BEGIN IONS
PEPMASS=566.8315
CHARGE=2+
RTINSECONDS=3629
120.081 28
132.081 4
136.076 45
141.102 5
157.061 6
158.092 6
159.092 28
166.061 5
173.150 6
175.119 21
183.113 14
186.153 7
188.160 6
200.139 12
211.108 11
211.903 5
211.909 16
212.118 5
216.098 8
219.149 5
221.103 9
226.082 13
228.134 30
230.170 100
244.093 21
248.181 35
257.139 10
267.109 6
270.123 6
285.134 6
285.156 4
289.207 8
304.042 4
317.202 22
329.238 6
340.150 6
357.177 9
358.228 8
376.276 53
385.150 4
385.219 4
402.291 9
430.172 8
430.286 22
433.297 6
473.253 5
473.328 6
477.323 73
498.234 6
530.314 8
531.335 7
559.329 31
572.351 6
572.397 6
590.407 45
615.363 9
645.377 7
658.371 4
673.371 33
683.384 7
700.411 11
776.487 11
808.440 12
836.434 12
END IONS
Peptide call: INEWLTK[TMT6plex]
Estimated confidence: near certain, 98%
Alternative assignments: none in contention
Mods: a TMT 6/10/11-plex tag on K7
Formula: C50[13C]4H86N11[15N]O14
Calculated monoisotopic mass: 1131.6491 Da
Share of listed intensity explained: 41%
Protein match: Caldesmon 1 (Cald1, E9QA15)
Protein's organism: Mus musculus
Neutral mass: 1131.648 Da
Residues whose order the peaks leave open: I1-N2
Peak annotations: 376.276 (y1) | 477.323 (y2) | 590.407 (y3) | 776.487 (y4) | 228.134 (b2) | 357.177 (b3) | 572.397 (y3-H2O) | 211.108 (b2-NH3) | 340.150 (b3-NH3) | 200.139 (a2) | 430.172 (int. NEW) | 159.092 (imm(W)) | 230.170 (whole tag)

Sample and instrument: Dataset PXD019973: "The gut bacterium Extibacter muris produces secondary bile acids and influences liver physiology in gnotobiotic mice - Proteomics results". Source organism: Mus musculus. Experimental condition: material: liver. Digest: trypsin. Which instrument? Q Exactive HF.